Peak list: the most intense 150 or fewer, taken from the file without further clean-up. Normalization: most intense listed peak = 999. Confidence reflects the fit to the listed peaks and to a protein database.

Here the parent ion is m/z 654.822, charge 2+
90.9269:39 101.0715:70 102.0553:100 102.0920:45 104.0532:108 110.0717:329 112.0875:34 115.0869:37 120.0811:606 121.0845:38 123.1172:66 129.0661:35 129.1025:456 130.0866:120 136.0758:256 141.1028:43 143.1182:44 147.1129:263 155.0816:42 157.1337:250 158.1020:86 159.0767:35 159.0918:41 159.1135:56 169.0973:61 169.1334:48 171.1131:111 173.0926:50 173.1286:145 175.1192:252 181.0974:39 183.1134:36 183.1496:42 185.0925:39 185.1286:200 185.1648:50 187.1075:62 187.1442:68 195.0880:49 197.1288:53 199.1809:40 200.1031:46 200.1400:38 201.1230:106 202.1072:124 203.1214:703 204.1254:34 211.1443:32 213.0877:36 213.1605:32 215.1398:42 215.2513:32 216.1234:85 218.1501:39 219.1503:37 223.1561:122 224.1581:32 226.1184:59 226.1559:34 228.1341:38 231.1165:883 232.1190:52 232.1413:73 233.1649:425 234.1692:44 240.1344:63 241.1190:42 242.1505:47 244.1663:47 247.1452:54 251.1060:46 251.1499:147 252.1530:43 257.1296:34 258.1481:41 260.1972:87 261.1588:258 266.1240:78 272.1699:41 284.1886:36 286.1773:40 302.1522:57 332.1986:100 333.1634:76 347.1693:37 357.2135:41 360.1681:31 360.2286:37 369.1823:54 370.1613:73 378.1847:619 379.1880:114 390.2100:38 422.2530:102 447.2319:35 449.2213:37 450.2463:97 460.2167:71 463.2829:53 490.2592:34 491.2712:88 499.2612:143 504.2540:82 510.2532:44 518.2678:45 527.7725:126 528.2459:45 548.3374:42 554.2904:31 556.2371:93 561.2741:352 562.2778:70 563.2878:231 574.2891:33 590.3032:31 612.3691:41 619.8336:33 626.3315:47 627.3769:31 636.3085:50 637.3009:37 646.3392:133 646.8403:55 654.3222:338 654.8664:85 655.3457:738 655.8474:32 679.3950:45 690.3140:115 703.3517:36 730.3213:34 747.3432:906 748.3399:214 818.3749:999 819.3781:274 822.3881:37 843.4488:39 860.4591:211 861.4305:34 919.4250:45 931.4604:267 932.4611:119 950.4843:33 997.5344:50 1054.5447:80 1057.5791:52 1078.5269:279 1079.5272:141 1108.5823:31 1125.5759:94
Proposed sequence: MVFIAGEGGGAGSR - very strong, 99%
Calculated monoisotopic mass: 1307.6292 Da
Fragment matches: [(101.0715, "internal-AG-28"), (102.0553, "imm E"), (104.0532, "imm M"), (112.0875, "imm R-17"), (120.0811, "imm F"), (121.0845, "imm F isotope"), (129.0661, "internal-AG"), (157.1337, "internal-IA-28"), (175.1192, "y1"), (185.1286, "internal-IA"), (203.1214, "a2"), (204.1254, "a2 isotope"), (219.1503, "internal-VF-28"), (231.1165, "b2"), (232.1190, "b2 isotope"), (233.1649, "internal-FI-28"), (234.1692, "internal-FI-28 isotope"), (242.1505, "internal-IAG"), (247.1452, "internal-VF"), (261.1588, "internal-FI"), (332.1986, "internal-FIA"), (360.2286, "internal-VFI"), (378.1847, "b3"), (379.1880, "b3 isotope"), (390.2100, "y4"), (447.2319, "y5"), (491.2712, "b4"), (504.2540, "y6"), (561.2741, "y7"), (562.2778, "y7 isotope"), (690.3140, "y8"), (747.3432, "y9"), (748.3399, "y9 isotope"), (818.3749, "y10"), (819.3781, "y10 isotope"), (931.4604, "y11"), (932.4611, "y11 isotope"), (1078.5269, "y12"), (1079.5272, "y12 isotope")]

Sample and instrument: Source species: Ectocarpus siliculosus. Experimental condition: strain: Ec32; material: histones from isolated nuclei; extract: acid-extracted histones, SDS-PAGE gel band, protease digest. The peptides come from proteins digested with trypsin. The measurements used Q Exactive HF-X as the mass spectrometer and HCD for fragmentation.